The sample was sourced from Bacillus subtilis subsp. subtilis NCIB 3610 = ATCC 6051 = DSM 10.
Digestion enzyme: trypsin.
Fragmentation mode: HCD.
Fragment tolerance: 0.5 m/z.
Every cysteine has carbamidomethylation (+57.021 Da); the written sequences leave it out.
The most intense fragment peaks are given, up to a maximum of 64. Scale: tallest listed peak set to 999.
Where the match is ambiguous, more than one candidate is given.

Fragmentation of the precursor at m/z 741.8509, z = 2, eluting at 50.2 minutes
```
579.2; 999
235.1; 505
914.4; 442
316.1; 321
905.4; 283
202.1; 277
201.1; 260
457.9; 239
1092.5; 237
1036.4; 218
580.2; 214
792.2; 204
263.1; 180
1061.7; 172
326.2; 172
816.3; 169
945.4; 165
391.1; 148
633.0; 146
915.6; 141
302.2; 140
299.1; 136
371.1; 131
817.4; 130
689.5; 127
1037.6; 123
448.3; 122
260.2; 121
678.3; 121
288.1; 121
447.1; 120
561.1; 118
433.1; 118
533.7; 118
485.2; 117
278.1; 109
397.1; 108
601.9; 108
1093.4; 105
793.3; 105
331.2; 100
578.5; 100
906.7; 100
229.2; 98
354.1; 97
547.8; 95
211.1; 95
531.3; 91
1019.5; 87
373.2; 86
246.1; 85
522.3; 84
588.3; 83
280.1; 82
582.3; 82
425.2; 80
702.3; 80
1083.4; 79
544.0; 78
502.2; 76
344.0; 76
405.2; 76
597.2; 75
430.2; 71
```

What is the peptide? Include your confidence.
#1 SNNMMINVPGFMK: 99%

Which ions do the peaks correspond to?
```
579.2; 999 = y5
235.1; 505 = ?
914.4; 442 = ?
316.1; 321 = b3
905.4; 283 = y8
202.1; 277 = b2
201.1; 260 = ?
457.9; 239 = ?
1092.5; 237 = ?
1036.4; 218 = y9
580.2; 214 = y5 isotope
792.2; 204 = y7
263.1; 180 = ?
1061.7; 172 = ?
326.2; 172 = ?
816.3; 169 = ?
945.4; 165 = ?
391.1; 148 = ?
633.0; 146 = ?
915.6; 141 = ?
302.2; 140 = ?
299.1; 136 = b3-NH3
371.1; 131 = ?
817.4; 130 = ?
689.5; 127 = ?
1037.6; 123 = y9 isotope
448.3; 122 = ?
260.2; 121 = ?
678.3; 121 = y6
288.1; 121 = a3
447.1; 120 = b4
561.1; 118 = b5-NH3 or y5-H2O
433.1; 118 = ?
533.7; 118 = ?
485.2; 117 = ?
278.1; 109 = y2
397.1; 108 = ?
601.9; 108 = ?
1093.4; 105 = ?
793.3; 105 = y7 isotope
331.2; 100 = ?
578.5; 100 = ?
906.7; 100 = ?
229.2; 98 = ?
354.1; 97 = ?
547.8; 95 = ?
211.1; 95 = ?
531.3; 91 = ?
1019.5; 87 = ?
373.2; 86 = ?
246.1; 85 = ?
522.3; 84 = ?
588.3; 83 = ?
280.1; 82 = ?
582.3; 82 = ?
425.2; 80 = y3
702.3; 80 = ?
1083.4; 79 = ?
544.0; 78 = ?
502.2; 76 = ?
344.0; 76 = ?
405.2; 76 = ?
597.2; 75 = ?
430.2; 71 = b4-NH3
```

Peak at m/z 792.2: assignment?
The identity of the m/z 792.2 peak is y7: the last 7 residues (NVPGFMK), charge 1+.

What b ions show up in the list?
b2, b3 and b4.

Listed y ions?
y2, y3, y5, y6, y7, y8 and y9.

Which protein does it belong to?
SPbeta prophage-derived uncharacterized protein YopA (yopA, O31937), residues 73 to 85.